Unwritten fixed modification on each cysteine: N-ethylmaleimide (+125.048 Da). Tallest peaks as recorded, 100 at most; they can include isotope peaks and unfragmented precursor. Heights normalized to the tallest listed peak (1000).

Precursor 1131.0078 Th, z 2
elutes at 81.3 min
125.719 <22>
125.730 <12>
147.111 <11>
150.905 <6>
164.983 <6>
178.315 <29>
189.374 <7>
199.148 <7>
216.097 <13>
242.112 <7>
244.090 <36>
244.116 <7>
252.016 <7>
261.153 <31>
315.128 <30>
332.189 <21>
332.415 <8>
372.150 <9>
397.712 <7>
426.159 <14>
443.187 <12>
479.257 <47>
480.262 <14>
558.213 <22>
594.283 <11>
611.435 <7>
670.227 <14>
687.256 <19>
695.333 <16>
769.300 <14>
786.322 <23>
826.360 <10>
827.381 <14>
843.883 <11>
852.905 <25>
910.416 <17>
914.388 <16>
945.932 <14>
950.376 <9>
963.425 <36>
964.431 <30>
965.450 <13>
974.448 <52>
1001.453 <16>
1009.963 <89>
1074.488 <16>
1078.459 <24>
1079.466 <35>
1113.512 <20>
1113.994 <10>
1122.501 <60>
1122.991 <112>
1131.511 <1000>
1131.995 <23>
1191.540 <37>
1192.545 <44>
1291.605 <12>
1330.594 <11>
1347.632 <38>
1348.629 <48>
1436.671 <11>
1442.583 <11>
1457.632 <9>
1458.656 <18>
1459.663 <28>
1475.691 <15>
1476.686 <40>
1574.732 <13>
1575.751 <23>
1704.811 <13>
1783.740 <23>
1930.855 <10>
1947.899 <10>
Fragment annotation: 147.111 = y1, 216.097 = a2, 244.090 = b2, 261.153 = y2, 315.128 = b3, 332.189 = y3, 372.150 = b4, 426.159 = b5-NH3, 443.187 = b5, 479.257 = y4, 480.262 = y4+i, 558.213 = b6, 594.283 = y5, 670.227 = b7-NH3, 687.256 = b7, 695.333 = y6, 769.300 = b8-NH3, 786.322 = b8, 826.360 = y7, 843.883 = y15-NH3²⁺, 914.388 = b9, 963.425 = y8, 964.431 = y8+i, 1078.459 = y9, 1122.501 = prec-NH3²⁺, 1191.540 = y10, 1192.545 = y10+i, 1330.594 = y12-NH3, 1347.632 = y12, 1348.629 = y12+i, 1458.656 = y13-NH3, 1459.663 = y13-NH3+i, 1475.691 = y13, 1574.732 = y14
Sequence: NEAGADEVQGVLDHMTDFANK - confident, 99%
Modifications: none; Molecular formula: C94H145N27O36S; Matched intensity: 31%; Cleavages seen: 18 of 20; Neutral mass: 2260.001 Da

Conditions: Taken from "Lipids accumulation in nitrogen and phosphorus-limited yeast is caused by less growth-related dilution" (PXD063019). Species in the dataset: Yarrowia lipolytica and Rhodotorula toruloides. Sample conditions: strain: IFO0880; material: cells; method: label-free data-dependent acquisition, Orbitrap Fusion Lumos. The enzyme used for digestion was trypsin. How were the ions fragmented? By HCD.